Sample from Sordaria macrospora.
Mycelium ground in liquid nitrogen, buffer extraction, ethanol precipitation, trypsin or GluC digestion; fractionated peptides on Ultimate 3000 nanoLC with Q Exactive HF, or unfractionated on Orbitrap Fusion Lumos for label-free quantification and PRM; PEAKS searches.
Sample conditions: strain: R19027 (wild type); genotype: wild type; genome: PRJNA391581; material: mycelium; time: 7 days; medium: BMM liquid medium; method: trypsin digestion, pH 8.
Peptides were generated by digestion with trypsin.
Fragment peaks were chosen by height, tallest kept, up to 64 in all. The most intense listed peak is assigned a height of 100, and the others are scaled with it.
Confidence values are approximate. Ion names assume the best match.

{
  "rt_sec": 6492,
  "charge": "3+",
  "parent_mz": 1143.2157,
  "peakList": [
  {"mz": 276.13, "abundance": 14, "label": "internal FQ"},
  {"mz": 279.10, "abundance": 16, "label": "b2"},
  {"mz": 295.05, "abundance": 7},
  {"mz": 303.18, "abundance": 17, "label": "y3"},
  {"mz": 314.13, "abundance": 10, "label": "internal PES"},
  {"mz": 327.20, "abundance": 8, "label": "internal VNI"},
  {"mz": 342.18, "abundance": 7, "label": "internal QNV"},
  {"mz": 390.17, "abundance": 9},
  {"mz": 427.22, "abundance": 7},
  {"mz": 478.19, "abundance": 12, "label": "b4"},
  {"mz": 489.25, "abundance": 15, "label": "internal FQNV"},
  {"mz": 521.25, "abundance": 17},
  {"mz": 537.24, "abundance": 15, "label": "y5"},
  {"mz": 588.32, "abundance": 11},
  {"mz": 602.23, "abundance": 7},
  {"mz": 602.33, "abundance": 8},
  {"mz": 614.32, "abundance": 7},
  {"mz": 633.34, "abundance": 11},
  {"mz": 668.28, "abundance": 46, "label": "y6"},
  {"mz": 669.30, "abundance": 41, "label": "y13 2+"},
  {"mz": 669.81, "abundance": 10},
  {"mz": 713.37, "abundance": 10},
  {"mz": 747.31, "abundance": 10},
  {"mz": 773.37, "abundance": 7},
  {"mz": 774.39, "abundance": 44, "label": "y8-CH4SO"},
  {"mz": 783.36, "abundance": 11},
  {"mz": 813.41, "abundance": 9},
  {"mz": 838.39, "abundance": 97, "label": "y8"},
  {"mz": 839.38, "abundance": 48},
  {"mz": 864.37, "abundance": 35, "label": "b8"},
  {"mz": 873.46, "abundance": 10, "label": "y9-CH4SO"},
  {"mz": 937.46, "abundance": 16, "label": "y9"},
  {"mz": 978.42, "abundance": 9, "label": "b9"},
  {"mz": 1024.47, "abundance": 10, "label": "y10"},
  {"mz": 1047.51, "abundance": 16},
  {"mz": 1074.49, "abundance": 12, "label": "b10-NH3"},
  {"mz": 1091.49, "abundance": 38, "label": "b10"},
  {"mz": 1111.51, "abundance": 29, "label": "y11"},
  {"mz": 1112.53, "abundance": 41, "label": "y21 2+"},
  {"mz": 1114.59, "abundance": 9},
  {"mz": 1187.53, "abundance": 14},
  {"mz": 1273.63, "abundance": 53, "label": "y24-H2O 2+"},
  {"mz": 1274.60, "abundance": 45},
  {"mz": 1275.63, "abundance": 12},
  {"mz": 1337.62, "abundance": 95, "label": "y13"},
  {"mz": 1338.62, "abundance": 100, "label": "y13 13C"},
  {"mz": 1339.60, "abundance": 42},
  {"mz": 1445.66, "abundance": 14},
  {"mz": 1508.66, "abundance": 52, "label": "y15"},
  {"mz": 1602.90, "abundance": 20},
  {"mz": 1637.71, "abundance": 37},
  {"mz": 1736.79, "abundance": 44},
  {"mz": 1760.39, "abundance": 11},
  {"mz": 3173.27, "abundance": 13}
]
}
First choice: YDAQTDAVNIIFQNVVQGNPESSVGLMSM[Oxidation]AGR
Chance of being right: 0.55
Other candidates: YDAQTDAVNIIFQNVVQGNPESSVGLM[Oxidation]SMAGR (0.35)
Protein: VWFA domain-containing protein (SMACR_00467, A0A8S9A381) | Protein positions: 26-57 | Neutral mass: 3426.625 Da